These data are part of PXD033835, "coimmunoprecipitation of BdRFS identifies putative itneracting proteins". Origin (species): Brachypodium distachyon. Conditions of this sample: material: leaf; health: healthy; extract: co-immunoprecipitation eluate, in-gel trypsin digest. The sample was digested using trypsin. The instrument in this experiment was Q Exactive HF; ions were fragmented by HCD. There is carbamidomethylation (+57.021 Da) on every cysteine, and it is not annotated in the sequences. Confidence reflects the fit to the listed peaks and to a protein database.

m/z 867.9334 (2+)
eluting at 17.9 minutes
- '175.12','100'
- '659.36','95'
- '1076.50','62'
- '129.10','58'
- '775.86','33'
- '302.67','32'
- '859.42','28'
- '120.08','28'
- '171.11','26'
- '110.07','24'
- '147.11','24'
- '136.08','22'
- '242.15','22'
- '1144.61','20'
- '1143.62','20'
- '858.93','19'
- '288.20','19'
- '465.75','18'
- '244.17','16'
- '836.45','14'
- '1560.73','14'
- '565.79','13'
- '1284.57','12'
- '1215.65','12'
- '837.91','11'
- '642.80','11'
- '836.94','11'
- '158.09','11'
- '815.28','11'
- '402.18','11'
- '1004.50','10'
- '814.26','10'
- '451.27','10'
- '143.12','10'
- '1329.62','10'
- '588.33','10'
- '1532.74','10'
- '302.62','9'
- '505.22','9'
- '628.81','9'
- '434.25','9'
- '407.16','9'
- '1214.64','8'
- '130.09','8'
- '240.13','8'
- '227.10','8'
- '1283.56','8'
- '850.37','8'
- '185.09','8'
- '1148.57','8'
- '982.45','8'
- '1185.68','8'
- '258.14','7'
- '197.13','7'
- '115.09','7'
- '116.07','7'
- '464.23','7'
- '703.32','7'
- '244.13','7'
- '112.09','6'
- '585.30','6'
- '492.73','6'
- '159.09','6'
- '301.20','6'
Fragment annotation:
y1 +R 175.12
y2 +L 288.20
y3 +Y 451.27
y4 +H 588.33
y5 +A 659.36
y7^2 +RD 465.75
y9^2 +AE 565.79
b2 +GL 171.11
b3 +A 242.15
b10 1076.50
b12^2 +AH 642.80
b14 +YL 1560.73
y1-NH3 158.09
y11-NH3 1329.62
a2 143.12
a14 1532.74
precursor-H2O^2 858.93
precursor-NH3^2 859.42
H immonium 110.07
R-NH3 immonium 112.09
F immonium 120.08
Y immonium 136.08
Hits: {"GLAFSEAERDAHYLR": "99%"}
Molecular formula: C76H115N23O24
Error: +2.1 ppm
Intensity explained: 53%
Bond coverage: 9 of 14
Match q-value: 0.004
Protein: Malic enzyme (LOC100833074, I1HL52)
Protein's organism: Brachypodium distachyon